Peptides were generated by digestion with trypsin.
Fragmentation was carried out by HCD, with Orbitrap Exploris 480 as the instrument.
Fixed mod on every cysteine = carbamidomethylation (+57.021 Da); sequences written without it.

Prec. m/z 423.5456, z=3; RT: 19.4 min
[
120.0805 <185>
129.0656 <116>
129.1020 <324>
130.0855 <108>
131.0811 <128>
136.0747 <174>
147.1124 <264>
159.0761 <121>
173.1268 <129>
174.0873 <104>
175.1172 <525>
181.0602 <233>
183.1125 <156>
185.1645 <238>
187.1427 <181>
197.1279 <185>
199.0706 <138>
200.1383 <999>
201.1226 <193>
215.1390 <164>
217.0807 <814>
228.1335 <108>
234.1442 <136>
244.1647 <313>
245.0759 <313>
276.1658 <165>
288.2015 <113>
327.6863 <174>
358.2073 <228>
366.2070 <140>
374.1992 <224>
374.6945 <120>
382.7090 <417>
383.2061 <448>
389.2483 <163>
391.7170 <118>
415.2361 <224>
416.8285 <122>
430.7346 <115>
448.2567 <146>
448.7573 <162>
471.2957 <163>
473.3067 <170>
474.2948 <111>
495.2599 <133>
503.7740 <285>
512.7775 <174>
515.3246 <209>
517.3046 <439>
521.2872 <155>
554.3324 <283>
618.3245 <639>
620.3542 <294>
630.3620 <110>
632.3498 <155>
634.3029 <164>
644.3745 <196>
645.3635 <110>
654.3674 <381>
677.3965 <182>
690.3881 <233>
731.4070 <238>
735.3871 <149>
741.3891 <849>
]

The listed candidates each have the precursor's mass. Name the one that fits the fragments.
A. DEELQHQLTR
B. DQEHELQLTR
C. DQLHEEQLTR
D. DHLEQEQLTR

A fits best. Count the b and y ions that match: 10 for A, 5 for B, 4 for C and 4 for D.

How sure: confident
Identified fragments: {"175.12": "y1", "217.08": "a2", "245.08": "b2", "276.17": "y2", "327.69": "y5^2", "382.71": "y6-H2O^2", "383.21": "y6-NH3^2", "389.25": "y3", "391.72": "y6^2", "448.26": "y7^2", "448.76": "y7^2 isotope", "503.77": "y8-H2O^2", "512.78": "y8^2", "517.30": "y4", "654.37": "y5"}